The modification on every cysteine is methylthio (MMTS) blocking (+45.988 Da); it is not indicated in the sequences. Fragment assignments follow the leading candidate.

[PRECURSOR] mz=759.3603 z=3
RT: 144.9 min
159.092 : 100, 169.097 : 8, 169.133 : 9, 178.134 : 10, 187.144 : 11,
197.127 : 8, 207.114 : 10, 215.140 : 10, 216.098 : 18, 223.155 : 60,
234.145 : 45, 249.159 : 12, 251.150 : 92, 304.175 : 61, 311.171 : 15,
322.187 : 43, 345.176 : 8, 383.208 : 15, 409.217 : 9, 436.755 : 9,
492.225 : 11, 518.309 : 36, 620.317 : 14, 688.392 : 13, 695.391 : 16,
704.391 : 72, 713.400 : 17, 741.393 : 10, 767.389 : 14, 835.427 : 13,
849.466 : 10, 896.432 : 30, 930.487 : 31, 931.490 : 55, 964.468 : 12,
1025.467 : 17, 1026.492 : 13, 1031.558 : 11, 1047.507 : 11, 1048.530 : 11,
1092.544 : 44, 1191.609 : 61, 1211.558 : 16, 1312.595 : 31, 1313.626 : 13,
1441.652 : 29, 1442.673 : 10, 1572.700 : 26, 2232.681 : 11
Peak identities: 234.145 y2, 492.225 y4, 620.317 y5, 767.389 y6, 896.432 y7, 1025.467 y8, 1211.558 y9, 1312.595 y10, 1441.652 y11, 1572.700 y12, 251.150 b2, 322.187 b3, 518.309 b5, 704.391 b6, 835.427 b7, 964.468 b8, 345.176 y3-H2O, 304.175 b3-H2O, 409.217 b7-H2O++, 1047.507 b9-H2O, 223.155 a2, 169.097 internal AP, 169.133 internal PV-CO, 197.127 internal PV, 383.208 internal PVW, 159.092 imm(W)
Candidate sequences:
  HLAPVWMETWEEFKEESK (prob. 99%)
Modifications: none
Theoretical neutral mass: 2275.0620 Da
Precursor mass error: -1.3 ppm
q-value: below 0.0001
From protein: ER-retained PMA1-suppressing protein 1 (EPS1, P40557)
Residues: 65-82
Species: Saccharomyces cerevisiae
Precursor neutral mass: 2275.059 Da

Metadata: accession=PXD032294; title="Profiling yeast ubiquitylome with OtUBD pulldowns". The origin of the sample is Saccharomyces cerevisiae. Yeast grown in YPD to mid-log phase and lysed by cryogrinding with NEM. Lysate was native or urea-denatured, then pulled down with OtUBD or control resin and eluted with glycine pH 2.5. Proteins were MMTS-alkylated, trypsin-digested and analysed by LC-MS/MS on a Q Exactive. Recorded for this sample: material: whole cell lysate, affinity pulldown eluate; medium: YPD; time: mid-exponential phase. Digestion protease: trypsin. The instrument was Q Exactive.